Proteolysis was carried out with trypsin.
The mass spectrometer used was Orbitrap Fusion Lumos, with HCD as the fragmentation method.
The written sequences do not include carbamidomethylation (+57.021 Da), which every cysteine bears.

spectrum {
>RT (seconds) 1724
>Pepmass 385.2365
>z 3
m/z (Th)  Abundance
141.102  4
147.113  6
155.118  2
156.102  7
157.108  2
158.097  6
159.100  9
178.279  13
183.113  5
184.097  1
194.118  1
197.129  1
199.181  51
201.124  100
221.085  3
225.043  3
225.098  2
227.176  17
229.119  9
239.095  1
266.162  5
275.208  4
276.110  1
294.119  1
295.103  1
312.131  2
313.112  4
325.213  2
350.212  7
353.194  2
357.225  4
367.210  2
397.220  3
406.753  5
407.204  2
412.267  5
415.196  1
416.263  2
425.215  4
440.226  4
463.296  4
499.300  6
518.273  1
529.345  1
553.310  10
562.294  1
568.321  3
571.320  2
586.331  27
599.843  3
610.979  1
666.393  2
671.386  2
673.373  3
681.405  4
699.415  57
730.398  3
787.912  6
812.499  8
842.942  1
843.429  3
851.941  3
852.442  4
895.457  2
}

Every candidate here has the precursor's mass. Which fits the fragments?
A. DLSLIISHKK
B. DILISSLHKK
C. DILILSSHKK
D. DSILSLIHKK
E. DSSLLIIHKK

C, i.e. DILILSSHKK. The b and y ions that match come to 6 for A, 9 for B, 11 for C, 3 for D and 3 for E.

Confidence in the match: firm, 99%
Assignments: y1 = 147.11; y2 = 275.21; y3 = 412.27; y4 = 499.30; y5 = 586.33; y6 = 699.42; y6^2 = 350.21; y7 = 812.50; y7^2 = 406.75; y8^2 = 463.30; b2 = 229.12; y5-18 = 568.32; y6-18 = 681.41; a2 = 201.12; internal IL-28 = 199.18; internal SH = 225.10; internal IL = 227.18; internal HK = 266.16; internal SSH-18 = 294.12; internal SSH = 312.13; internal SHK = 353.19; internal LSSH = 425.22; internal SSHK = 440.23